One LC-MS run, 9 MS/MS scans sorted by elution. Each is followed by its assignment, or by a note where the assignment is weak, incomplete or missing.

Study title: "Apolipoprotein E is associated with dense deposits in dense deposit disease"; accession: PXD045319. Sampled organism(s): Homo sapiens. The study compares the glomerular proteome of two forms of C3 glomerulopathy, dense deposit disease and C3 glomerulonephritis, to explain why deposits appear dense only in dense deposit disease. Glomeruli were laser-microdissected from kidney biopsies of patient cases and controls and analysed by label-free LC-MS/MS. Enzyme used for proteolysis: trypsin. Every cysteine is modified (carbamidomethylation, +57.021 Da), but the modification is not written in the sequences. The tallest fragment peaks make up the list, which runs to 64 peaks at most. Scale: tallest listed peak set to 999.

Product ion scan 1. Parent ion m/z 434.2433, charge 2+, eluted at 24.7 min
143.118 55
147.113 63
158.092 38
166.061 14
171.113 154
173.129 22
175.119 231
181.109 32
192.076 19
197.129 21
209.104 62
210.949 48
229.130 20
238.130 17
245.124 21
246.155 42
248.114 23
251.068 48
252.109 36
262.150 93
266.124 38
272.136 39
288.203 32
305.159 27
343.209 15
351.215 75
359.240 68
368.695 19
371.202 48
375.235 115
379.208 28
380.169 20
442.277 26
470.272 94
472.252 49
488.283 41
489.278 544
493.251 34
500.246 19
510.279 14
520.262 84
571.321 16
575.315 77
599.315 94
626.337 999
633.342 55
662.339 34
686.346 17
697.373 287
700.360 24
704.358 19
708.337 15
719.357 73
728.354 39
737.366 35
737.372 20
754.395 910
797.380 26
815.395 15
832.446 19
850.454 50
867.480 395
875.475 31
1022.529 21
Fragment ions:
* 175.119 = y(1) +R
* 262.150 = y(2) +S
* 375.235 = y(3) +L
* 489.278 = y(4) +N
* 626.337 = y(5) +H
* 697.373 = y(6) +A
* 754.395 = y(7) +G
* 171.113 = b(2) +LG
* 379.208 = b(4) +AH
* 493.251 = b(5) +N
* 158.092 = y(1)-NH3
* 245.124 = y(2)-NH3
* 472.252 = y(4)-NH3
* 305.159 = y(5)-NH3 2+
* 737.366 = y(7)-NH3
* 368.695 = y(7)-H2O 2+
* 143.118 = a(2)
* 351.215 = a(4)
* 867.480 = p
* 181.109 = internal AH-CO
* 209.104 = internal AH
* 252.109 = internal HN
* 266.124 = internal GAH
* 380.169 = internal GAHN
Candidate: LGAHNLSR, probability 0.99
Molecular formula: C36H62N14O11 | Theoretical neutral mass: 866.4722 Da | Explained intensity: 75% | Organism: Homo sapiens

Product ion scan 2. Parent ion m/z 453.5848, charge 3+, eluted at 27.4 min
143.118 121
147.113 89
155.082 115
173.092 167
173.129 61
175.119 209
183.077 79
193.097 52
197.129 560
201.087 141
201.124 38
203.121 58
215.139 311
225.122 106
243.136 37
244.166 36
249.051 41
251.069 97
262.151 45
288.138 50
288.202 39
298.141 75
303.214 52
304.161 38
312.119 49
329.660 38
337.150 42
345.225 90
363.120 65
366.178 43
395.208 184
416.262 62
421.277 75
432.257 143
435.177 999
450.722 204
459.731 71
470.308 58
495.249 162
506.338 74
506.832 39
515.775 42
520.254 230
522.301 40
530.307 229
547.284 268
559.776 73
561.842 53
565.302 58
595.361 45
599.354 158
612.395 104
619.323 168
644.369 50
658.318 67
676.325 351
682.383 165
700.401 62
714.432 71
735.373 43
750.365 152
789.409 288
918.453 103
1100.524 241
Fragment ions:
* 175.119 = y(1) +R
* 288.202 = y(2) +L
* 345.225 = y(3) +G
* 416.262 = y(4) +A
* 530.307 = y(5) +N
* 470.308 = b(4)
* 599.354 = b(5) +E
* 700.401 = b(6) +T
* 682.383 = b(6)-H2O
Candidate: VR(me)SLETENAGLR, probability 0.35 or something else, probability 0.65

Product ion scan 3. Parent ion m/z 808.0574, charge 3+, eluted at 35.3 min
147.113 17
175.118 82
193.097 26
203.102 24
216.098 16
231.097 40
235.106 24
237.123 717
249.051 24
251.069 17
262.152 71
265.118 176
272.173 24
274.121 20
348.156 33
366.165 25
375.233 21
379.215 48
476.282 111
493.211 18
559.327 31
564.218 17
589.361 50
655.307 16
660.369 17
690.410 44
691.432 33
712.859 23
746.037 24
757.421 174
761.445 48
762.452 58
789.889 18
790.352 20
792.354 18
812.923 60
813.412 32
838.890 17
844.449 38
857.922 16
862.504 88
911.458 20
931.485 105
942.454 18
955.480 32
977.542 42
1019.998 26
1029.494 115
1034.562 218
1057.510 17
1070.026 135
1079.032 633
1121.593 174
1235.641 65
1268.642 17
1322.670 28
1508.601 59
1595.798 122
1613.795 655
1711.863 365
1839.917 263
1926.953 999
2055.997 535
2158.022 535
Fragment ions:
* 175.118 = y(1) +R
* 272.173 = y(2) +P
* 559.327 = y(5) +SLS
* 660.369 = y(6) +T
* 757.421 = y(7) +P
* 379.215 = y(7) 2+
* 844.449 = y(8) +S
* 931.485 = y(9) +S
* 712.859 = y(13) 2+
* 812.923 = y(15) 2+ +SL
* 1711.863 = y(16) +S
* 1839.917 = y(17) +Q
* 1926.953 = y(18) +S
* 2055.997 = y(19) +E
* 1079.032 = y(20) 2+ +T
* 265.118 = b(2) +TY
* 366.165 = b(3) +T
* 911.458 = y(17)-H2O 2+
* 955.480 = y(18)-NH3 2+
* 1019.998 = y(19)-NH3 2+
* 1070.026 = y(20)-H2O 2+
* 348.156 = b(3)-H2O
* 655.307 = b(12)-H2O 2+
* 237.123 = a(2)
* 203.102 = internal TE-CO
* 216.098 = internal SQ
* 231.097 = internal TE
Candidate: TYTESQSSLRSSYSSPTSLSPR via the M+1 peak, probability 0.99
Molecular formula: C101H161N29O40 | Theoretical neutral mass: 2420.1456 Da | Explained intensity: 62% | Organism: Homo sapiens

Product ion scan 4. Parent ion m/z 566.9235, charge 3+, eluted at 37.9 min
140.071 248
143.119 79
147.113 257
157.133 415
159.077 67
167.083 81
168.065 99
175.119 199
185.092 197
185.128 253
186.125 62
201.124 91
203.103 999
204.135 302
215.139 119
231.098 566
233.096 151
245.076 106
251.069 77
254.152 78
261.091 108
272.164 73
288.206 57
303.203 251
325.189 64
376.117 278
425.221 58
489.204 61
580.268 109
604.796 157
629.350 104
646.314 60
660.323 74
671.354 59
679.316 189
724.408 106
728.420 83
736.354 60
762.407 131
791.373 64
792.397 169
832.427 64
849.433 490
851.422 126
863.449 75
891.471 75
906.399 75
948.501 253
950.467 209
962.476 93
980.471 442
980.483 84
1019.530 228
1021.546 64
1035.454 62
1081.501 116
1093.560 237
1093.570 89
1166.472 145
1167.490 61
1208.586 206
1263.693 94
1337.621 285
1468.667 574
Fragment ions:
* 147.113 = y(1) +K
* 204.135 = y(2) +G
* 303.203 = y(3) +V
* 762.407 = y(7)
* 849.433 = y(8) +S
* 425.221 = y(8) 2+
* 980.471 = y(9) +M
* 1093.560 = y(10) +L
* 1208.586 = y(11) +D
* 604.796 = y(11) 2+
* 1337.621 = y(12) +E
* 1468.667 = y(13) +M
* 231.098 = b(2) +TE
* 186.125 = y(2)-H2O
* 203.103 = a(2)
* 233.096 = internal EM-CO
* 245.076 = internal ED
* 261.091 = internal EM
* 376.117 = internal MED
* 489.204 = internal MEDL
Candidate: TEMEDLMSSK(me)DDVGK, probability 0.70 or TEMEDLMSSKD(me)DVGK, probability 0.10 or TEMEDLMSSKDD(me)VGK, probability 0.10
Localization is not certain.
Organism: Homo sapiens

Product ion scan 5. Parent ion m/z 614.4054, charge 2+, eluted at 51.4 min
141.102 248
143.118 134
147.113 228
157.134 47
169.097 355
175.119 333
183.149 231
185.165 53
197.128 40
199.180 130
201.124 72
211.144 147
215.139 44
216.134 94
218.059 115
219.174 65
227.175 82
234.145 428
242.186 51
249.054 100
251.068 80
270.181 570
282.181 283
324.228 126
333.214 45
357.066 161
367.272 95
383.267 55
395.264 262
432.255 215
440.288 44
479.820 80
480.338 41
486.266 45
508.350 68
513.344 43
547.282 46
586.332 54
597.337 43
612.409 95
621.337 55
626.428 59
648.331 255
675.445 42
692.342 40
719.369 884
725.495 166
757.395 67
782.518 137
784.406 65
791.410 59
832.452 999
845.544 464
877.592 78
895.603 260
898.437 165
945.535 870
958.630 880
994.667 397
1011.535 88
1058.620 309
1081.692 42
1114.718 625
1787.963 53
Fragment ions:
* 147.113 = y(1) +K
* 234.145 = y(2) +S
* 333.214 = y(3) +V
* 1114.718 = y(10)
* 242.186 = b(2) +IK
* 782.518 = b(7)
* 895.603 = b(8) +L
* 994.667 = b(9) +V
* 1081.692 = b(10) +S
* 216.134 = y(2)-H2O
* 395.264 = b(4)-NH3
* 508.350 = b(5)-NH3
* 877.592 = b(8)-H2O
* 143.118 = immonium K(ac)
Candidate: IKLGLK(ac)SLVSK, probability 0.45 or IKLGIK(ac)SLVSK, probability 0.45
The sequence fits with Ile and with Leu.

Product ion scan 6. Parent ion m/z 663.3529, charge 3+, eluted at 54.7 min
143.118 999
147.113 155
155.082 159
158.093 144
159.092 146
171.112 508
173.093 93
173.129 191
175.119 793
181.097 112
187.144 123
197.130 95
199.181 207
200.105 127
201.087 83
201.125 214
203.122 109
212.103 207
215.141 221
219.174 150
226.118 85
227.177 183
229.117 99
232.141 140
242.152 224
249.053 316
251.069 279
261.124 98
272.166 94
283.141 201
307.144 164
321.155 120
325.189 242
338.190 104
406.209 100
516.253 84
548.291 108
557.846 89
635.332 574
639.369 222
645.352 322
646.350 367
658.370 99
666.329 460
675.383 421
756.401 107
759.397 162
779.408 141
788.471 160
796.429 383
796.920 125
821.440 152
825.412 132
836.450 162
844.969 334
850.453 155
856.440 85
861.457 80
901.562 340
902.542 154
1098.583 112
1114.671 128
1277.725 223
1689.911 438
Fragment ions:
* 175.119 = y(1) +R
* 232.141 = y(2) +G
* 675.383 = y(6)
* 338.190 = y(6) 2+
* 788.471 = y(7) +L
* 901.562 = y(8) +L
* 1114.671 = y(10) +NV
* 1277.725 = y(11) +Y
* 639.369 = y(11) 2+
* 796.429 = y(14) 2+ +GQE
* 171.112 = b(2) +GL
* 158.093 = y(1)-NH3
* 759.397 = y(13)-NH3 2+
* 836.450 = y(15)-NH3 2+
* 143.118 = a(2)
* 283.141 = internal PGQ
Candidate: GLEPGQEYNVLLTAEK(me)GR, probability 0.80 or GLEPGQEYNVLLTAE(me)KGR, probability 0.10
Localization is not certain.
Organism: Homo sapiens

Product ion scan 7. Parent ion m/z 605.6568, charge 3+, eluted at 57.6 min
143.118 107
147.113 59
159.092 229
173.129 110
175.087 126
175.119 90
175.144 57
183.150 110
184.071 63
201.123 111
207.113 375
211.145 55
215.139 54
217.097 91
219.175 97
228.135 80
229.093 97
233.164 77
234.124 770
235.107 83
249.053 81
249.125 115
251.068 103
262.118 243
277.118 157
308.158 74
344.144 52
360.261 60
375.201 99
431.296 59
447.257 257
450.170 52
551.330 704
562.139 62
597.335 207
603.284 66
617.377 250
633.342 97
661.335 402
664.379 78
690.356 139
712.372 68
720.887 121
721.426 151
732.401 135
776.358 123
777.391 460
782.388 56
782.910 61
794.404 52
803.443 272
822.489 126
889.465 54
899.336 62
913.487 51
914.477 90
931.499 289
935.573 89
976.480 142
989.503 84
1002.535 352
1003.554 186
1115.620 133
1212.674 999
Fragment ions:
* 147.113 = y(1) +K
* 360.261 = y(3) +AK(me)
* 431.296 = y(4) +A
* 617.377 = y(5) +W
* 732.401 = y(6) +D
* 803.443 = y(7) +A
* 931.499 = y(8) +Q
* 1002.535 = y(9) +A
* 1115.620 = y(10) +L
* 1212.674 = y(11) +P
* 720.887 = y(13) 2+ +NN
* 262.118 = b(2) +NF
* 375.201 = b(3) +I
* 603.284 = b(5) +NN
* 913.487 = y(8)-H2O
* 914.477 = y(8)-NH3
* 712.372 = y(13)-NH3 2+
* 234.124 = a(2)
* 183.150 = internal PL-CO
* 211.145 = internal PL
* 228.135 = internal IN
* 229.093 = internal NN
* 159.092 = immonium W
Candidate: NFINNPLAQADWAAK(me)K, probability 0.80 or NFINNPLAQADWAAKK(me), probability 0.05
Localization is not certain.
Organism: Homo sapiens

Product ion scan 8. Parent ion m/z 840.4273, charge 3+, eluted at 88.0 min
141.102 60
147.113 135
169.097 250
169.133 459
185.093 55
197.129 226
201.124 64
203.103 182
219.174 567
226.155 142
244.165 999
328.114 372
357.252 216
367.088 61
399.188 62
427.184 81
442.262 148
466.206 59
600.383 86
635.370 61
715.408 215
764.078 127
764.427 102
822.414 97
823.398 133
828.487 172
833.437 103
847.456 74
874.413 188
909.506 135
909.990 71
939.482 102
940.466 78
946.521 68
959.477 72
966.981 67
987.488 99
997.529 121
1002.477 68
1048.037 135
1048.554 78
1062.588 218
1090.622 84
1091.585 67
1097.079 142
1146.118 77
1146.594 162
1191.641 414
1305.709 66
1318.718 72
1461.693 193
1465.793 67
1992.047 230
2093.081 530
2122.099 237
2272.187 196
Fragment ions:
* 147.113 = y(1) +K
* 244.165 = y(2) +P
* 357.252 = y(3) +I
* 1090.622 = y(9)
* 1318.718 = y(11) +EV
* 1465.793 = y(12) +F
* 1992.047 = y(17)
* 2093.081 = y(18) +T
* 328.114 = b(3) +DDP
* 427.184 = b(4) +V
* 226.155 = y(2)-H2O
* 2272.187 = y(20)-NH3
* 399.188 = a(4)
Candidate: DDPVTNLNNAFEVAEK(me)YLDIPK, probability 0.30 or something else, probability 0.70

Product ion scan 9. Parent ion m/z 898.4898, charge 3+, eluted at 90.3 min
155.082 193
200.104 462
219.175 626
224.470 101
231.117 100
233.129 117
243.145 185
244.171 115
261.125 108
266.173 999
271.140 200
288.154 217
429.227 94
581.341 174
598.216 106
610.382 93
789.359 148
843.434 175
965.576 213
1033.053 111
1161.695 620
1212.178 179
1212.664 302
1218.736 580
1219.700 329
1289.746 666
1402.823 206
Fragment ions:
* 965.576 = y(8)
* 1161.695 = y(10) +PV
* 581.341 = y(10) 2+
* 1289.746 = y(12) +AG
* 1402.823 = y(13) +L
* 1212.178 = y(22) 2+
* 200.104 = b(3) +AGA
* 271.140 = b(4) +A
* 243.145 = a(4)
Candidate: AGAAPYVQAFDSLLAGPVAEYLK(me)ISK, probability 0.30 or something else, probability 0.70